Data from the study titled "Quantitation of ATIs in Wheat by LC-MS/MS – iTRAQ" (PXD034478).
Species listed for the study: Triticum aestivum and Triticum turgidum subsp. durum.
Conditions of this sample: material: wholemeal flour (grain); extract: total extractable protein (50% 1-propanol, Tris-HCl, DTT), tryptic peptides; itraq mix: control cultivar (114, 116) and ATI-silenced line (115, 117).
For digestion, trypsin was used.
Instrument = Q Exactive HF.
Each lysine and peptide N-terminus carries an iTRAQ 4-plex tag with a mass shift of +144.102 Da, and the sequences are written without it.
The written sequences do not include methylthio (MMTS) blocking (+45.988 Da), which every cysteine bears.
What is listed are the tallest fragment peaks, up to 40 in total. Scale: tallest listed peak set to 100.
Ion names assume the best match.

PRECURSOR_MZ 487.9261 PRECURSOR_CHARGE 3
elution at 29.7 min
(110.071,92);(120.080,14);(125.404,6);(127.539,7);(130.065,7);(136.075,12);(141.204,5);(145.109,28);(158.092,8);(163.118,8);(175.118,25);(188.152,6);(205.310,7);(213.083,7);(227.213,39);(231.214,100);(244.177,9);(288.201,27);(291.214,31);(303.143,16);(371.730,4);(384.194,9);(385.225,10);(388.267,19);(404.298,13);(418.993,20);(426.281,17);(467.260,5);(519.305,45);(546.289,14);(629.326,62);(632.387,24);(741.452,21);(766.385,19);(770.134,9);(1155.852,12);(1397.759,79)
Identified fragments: imm. H 110.071, y5-64 629.326, b3 519.305, whole tag 145.109, y2 288.201, y1 175.118, b4 632.387, y6-64 766.385, imm. F 120.080, y4 546.289, b5^2 385.225, b1 244.177, y1-17 158.092
ID: VFQLHM[+15.9949]EELR (0.99)
PTMs: oxidation on M6; Elemental formula: C62[13C]3H104N17[15N]O18S; Theoretical neutral mass: 1460.7568 Da; Explained intensity: 45%; Cleavages seen: 7 of 9; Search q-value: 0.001; Residues the ladder does not order: F2-Q3